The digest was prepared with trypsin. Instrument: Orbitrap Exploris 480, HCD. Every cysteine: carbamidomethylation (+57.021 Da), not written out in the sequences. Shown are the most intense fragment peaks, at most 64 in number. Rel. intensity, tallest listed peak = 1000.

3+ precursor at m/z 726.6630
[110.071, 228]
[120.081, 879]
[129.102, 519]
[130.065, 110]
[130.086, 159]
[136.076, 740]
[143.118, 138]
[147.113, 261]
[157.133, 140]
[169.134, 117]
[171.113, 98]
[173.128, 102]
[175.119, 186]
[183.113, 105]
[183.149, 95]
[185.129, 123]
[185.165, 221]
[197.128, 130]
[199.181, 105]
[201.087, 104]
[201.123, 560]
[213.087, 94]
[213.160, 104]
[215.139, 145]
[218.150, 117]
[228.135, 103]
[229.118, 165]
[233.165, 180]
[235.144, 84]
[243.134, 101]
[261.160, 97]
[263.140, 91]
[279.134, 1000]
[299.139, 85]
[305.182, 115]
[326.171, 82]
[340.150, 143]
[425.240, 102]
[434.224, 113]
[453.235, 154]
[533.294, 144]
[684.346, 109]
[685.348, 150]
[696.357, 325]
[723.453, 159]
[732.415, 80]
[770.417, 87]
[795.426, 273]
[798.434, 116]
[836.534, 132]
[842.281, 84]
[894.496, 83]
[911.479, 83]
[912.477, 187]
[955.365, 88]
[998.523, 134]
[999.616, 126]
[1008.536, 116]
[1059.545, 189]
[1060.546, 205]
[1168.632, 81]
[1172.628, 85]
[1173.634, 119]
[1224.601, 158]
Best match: MGDYCTNIAEEVVYVETGK
Conf.: high, 99%
Mods: only the fixed ones | Calculated mass: 2176.9657 Da | Precursor error: +0.7 ppm | Share of listed intensity explained: 25% | Backbone bonds with an ion: 9 of 18 | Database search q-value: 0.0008 | Neutral mass: 2176.967 Da
Fragment matches:
  147.113 y1 +K
  305.182 y3 +TG
  434.224 y4 +E
  533.294 y5 +V
  696.357 y6 +Y
  795.426 y7 +V
  894.496 y8 +V
  842.281 b7
  955.365 b8 +I
  129.102 y1-H2O
  130.086 y1-NH3
  136.076 immonium Y